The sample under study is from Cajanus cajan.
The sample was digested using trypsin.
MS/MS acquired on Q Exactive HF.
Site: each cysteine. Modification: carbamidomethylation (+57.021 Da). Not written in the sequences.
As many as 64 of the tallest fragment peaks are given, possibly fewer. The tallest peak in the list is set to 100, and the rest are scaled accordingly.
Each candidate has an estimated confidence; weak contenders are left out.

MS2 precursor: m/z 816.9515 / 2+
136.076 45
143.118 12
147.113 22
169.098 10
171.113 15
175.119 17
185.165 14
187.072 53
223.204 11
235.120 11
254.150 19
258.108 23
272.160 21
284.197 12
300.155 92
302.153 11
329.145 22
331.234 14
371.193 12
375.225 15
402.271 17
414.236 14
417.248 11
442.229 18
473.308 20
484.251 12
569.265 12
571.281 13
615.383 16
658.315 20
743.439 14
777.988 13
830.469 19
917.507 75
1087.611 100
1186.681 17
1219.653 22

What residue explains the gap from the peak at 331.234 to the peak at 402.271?
With a residue mass of 71.037, alanine (A) matches the gap of 71.037.

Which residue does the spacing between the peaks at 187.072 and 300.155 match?
They sit 113.083 apart, and that matches leucine or isoleucine (L/I) (residue mass 113.084).

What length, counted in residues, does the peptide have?
Its length is 18 residues.

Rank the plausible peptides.
  EGLFVGISSGAAAAAAIK (high, 99%)

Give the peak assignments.
143.12 internal GL-CO; 147.11 y1; 171.11 internal GL; 187.07 b2; 272.16 a3; 300.16 b3; 331.23 y3; 402.27 y4; 417.25 internal GLFV; 473.31 y5; 615.38 y7; 743.44 y9; 830.47 y10; 917.51 y11; 1087.61 y13; 1186.68 y14